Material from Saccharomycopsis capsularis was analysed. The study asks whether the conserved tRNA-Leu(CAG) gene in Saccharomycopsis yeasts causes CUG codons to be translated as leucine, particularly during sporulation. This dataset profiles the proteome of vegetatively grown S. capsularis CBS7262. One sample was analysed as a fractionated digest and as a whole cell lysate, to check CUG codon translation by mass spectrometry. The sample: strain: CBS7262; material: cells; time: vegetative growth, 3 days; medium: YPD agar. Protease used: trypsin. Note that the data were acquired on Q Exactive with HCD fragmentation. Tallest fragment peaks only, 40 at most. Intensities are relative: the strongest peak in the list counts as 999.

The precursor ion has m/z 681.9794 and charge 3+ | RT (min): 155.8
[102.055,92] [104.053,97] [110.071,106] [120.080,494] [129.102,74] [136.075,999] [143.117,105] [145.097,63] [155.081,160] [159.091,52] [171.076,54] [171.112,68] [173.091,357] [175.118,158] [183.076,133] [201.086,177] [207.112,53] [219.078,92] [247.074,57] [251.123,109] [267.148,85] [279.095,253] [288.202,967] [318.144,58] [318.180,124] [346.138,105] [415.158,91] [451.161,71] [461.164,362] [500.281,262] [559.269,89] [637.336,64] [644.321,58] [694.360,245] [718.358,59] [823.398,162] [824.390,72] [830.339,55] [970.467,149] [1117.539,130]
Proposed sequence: EAYDMFGIFFEGHPDLR
Conf.: 0.99
Close rivals: none
Formula: C95H130N22O27S
Theoretical neutral mass: 2042.9196 Da
Precursor mass error: -1.6 ppm
Explained intensity: 86%
Backbone bonds with an ion: 10 of 16
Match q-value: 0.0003
Source protein: NADH:ubiquinone oxidoreductase 30kDa subunit domain-containing protein (DASC09_026890, A0AAV5QKX6)
Stretches of unproven order: E1-A2, Y3-F6, G7-I8, P14-D15
Explained peaks: 102.06: a1, 104.05: M immonium, 110.07: H immonium, 120.08: F immonium, 136.08: Y immonium, 143.12: internal-GI-CO, 171.11: internal-GI, 173.09: a2, 175.12: y1, 183.08: b2-H2O, 201.09: b2, 219.08: internal-DM-CO, 247.07: internal-DM, 279.10: internal-YD, 288.20: y2, 318.18: internal-FGI, 346.14: b3-H2O, 451.16: internal-DMFG, 461.16: b4-H2O, 500.28: y4, 559.27: y9++, 637.34: y5, 644.32: y11++, 694.36: y6, 823.40: y7, 970.47: y8, 1117.54: y9